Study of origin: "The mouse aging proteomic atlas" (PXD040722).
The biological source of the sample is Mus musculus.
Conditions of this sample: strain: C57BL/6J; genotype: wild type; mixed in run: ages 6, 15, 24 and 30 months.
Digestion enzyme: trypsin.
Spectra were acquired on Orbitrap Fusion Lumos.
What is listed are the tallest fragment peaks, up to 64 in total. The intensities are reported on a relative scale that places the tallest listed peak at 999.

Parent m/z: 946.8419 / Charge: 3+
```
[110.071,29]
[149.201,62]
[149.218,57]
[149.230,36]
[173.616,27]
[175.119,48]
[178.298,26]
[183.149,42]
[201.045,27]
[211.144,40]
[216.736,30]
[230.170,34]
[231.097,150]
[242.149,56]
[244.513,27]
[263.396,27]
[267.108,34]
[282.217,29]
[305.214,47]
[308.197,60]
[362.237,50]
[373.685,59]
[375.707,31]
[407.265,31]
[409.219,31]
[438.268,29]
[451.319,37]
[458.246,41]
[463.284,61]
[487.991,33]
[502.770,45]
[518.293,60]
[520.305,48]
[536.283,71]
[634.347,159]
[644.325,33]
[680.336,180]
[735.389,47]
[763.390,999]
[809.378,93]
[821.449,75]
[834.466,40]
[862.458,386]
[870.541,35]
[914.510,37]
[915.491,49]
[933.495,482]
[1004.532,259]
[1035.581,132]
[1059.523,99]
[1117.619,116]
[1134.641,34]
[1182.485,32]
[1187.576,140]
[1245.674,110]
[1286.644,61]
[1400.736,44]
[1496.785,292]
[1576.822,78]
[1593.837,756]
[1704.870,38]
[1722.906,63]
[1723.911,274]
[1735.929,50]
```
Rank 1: [+304.2071]-GTGNEVAALQPPLVQLHEGSPYTR (99%)
Theoretical neutral mass: 2837.4996 Da; Explained intensity: 74%; Backbone bonds with an ion: 18 of 23; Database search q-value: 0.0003; From protein: Collagen alpha-1(XVIII) chain (Col18a1, P39061); Location: 1515-1538; Precursor neutral mass: 2837.504 Da; Order taken from the database: P12-L13, L16-H17, G19-S20, P21-T23
Peak labels:
```
[110.071,29] "H immonium"
[149.201,62] "?"
[149.218,57] "?"
[149.230,36] "?"
[173.616,27] "?"
[175.119,48] "y1"
[178.298,26] "?"
[183.149,42] "internal PL-CO"
[201.045,27] "?"
[211.144,40] "internal PL"
[216.736,30] "?"
[230.170,34] "?"
[231.097,150] "?"
[242.149,56] "internal LQ"
[244.513,27] "?"
[263.396,27] "?"
[267.108,34] "internal HE"
[282.217,29] "?"
[305.214,47] "tag ion"
[308.197,60] "internal PPL"
[362.237,50] "b1"
[373.685,59] "?"
[375.707,31] "?"
[407.265,31] "internal PPLV"
[409.219,31] "?"
[438.268,29] "internal PLVQ"
[451.319,37] "?"
[458.246,41] "?"
[463.284,61] "b2"
[487.991,33] "?"
[502.770,45] "?"
[518.293,60] "?"
[520.305,48] "b3"
[536.283,71] "y4"
[634.347,159] "b4"
[644.325,33] "?"
[680.336,180] "y6"
[735.389,47] "?"
[763.390,999] "b5"
[809.378,93] "y7"
[821.449,75] "?"
[834.466,40] "a6"
[862.458,386] "b6"
[870.541,35] "?"
[914.510,37] "?"
[915.491,49] "b7-H2O"
[933.495,482] "b7"
[1004.532,259] "b8"
[1035.581,132] "?"
[1059.523,99] "y9"
[1117.619,116] "b9"
[1134.641,34] "?"
[1182.485,32] "?"
[1187.576,140] "y10"
[1245.674,110] "b10"
[1286.644,61] "y11"
[1400.736,44] "?"
[1496.785,292] "y13"
[1576.822,78] "y14-NH3"
[1593.837,756] "y14"
[1704.870,38] "y15-NH3"
[1722.906,63] "?"
[1723.911,274] "?"
[1735.929,50] "?"
```